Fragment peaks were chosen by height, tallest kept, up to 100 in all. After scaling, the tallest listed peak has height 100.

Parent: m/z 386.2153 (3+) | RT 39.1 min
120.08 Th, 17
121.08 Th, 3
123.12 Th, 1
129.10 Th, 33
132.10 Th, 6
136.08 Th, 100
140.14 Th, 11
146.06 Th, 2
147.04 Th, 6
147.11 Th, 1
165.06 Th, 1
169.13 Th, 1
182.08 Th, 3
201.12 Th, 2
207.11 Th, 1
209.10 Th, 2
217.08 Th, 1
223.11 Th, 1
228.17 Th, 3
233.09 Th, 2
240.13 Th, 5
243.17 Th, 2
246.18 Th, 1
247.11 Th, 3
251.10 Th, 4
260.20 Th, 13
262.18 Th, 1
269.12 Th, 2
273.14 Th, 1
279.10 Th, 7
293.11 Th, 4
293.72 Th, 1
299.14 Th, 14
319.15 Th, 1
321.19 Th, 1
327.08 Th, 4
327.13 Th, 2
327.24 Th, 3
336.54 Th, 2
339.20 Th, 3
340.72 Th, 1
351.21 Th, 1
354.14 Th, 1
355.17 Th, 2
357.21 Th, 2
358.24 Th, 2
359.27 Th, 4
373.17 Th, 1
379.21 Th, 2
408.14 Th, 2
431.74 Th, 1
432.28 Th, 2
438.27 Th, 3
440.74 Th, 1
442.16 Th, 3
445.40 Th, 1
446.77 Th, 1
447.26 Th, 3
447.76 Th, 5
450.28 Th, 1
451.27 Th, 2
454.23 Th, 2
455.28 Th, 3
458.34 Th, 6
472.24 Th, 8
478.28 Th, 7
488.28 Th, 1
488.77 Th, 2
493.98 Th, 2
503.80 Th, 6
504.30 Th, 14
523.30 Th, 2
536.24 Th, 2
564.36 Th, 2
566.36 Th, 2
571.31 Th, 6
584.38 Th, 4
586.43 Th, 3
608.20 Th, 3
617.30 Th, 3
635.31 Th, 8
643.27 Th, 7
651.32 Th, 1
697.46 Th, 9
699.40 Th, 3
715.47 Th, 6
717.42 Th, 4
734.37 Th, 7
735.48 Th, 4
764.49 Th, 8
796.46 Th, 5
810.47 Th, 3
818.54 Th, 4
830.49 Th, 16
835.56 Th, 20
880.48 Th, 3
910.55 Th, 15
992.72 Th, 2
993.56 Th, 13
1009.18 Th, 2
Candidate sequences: {"YYDEKVVKL": "high, 99%"}
Calculated mass: 1155.6176 Da; Share of listed intensity explained: 42%; From protein: Methionine--tRNA ligase, mitochondrial (MARS2, Q96GW9); Position in protein: 386-394; Organism: Homo sapiens; Measured neutral mass: 1155.624 Da; Residues whose order the peaks leave open: none
Annotated peaks: {"132.10": "y1 +L", "260.20": "y2 +K", "359.27": "y3 +V", "458.34": "y4 +V", "586.43": "y5 +K", "293.72": "y5(2+)", "715.47": "y6 +E", "358.24": "y6(2+)", "830.49": "y7 +D", "993.56": "y8 +Y", "327.13": "b2 +YY", "442.16": "b3 +D", "243.17": "y2-NH3", "697.46": "y6-H2O", "488.28": "y8-H2O(2+)", "488.77": "y8-NH3(2+)", "299.14": "a2", "327.24": "KVV internal", "339.20": "EKV-H2O internal", "357.21": "EKV internal", "373.17": "DEK internal", "408.14": "YDE internal", "472.24": "DEKV internal", "536.24": "YDEK internal", "136.08": "imm Y"}

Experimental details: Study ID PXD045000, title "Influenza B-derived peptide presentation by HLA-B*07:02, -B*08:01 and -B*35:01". organism=Homo sapiens. Recorded for this sample: strain: C1R.B*35:01; material: B-lymphoblastoid cells; genotype: transfected with HLA-B*35:01; treatment: uninfected; extract: HLA class I peptides immunopurified with W6/32 antibody; fraction: pool 7. Keep in mind that nobody digested this sample with a protease before measuring it. The instrument was Q Exactive.